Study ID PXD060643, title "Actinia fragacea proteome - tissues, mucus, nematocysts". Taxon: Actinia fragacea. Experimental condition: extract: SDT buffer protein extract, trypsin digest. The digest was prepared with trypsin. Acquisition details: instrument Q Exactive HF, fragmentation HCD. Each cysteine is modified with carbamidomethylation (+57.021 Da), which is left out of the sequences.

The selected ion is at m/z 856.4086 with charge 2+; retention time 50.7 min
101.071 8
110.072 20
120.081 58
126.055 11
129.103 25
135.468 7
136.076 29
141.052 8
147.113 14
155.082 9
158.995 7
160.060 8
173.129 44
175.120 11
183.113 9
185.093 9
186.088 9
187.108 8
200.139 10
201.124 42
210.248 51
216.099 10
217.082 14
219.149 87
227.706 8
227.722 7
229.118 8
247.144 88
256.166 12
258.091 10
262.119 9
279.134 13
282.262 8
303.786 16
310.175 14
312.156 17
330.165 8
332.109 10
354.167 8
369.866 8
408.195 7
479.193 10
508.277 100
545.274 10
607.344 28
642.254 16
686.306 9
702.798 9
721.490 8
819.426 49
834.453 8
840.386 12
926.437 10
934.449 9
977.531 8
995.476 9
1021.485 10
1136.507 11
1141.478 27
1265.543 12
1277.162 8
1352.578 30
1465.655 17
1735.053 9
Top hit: FVLSEDSDPDVPTYK
Match confidence: 99%
Other contenders: none in contention
Precursor mass error: +2.2 ppm; Explained intensity: 62%; Cleavages seen: 11 of 14; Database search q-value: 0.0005; From protein: DELTA-alicitoxin-Pse2b-like (LOC116306183, A0A6P8J3B4); Order not shown by the fragments: F1-V2, P9-D10, P12-T13
Fragment annotation: {"F immonium": 120.081, "y(1)-H2O": 129.103, "Y immonium": 136.076, "y(1)": 147.113, "LS-CO internal": 173.129, "LS-H2O internal": 183.113, "LS internal": 201.124, "SE internal": 217.082, "a(2)": 219.149, "b(2)": 247.144, "y(2)": 310.175, "PDV internal": 312.156, "LSE internal": 330.165, "SED internal": 332.109, "y(4)": 508.277, "y(5)": 607.344, "y(7)": 819.426, "y(8)": 934.449, "y(9)": 1021.485, "y(10)": 1136.507, "y(11)": 1265.543, "y(12)": 1352.578, "y(13)": 1465.655}